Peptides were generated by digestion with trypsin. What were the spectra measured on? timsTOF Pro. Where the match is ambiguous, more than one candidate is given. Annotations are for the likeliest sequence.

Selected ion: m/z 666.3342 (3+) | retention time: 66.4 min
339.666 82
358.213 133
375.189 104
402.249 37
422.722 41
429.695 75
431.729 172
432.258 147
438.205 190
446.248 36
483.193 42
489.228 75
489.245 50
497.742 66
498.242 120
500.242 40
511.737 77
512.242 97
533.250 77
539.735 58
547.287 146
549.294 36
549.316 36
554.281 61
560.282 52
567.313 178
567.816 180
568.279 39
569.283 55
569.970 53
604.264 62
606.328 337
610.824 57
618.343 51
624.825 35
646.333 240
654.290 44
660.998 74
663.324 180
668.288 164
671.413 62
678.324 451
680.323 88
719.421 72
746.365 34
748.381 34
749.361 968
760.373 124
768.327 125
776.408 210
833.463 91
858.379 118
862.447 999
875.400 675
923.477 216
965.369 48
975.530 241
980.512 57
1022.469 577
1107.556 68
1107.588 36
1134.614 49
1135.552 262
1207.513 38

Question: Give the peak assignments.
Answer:
432.26,y3
547.29,y4
678.32,y5
339.67,y5^2
749.36,y6
375.19,y6^2
862.45,y7
431.73,y7^2
975.53,y8
533.25,b4
646.33,b5
760.37,b6
875.40,b7
438.21,b7^2
1022.47,b8
511.74,b8^2
1135.55,b9
568.28,b9^2
624.83,b10^2
422.72,y7-18^2
858.38,b7-17
429.70,b7-17^2
1107.56,a9
512.24,b8^2 M+1

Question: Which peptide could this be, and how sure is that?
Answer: FRDNINDFILAMDKER - 99%

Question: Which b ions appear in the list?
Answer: b4, b5, b6, b7, b8, b9 and b10.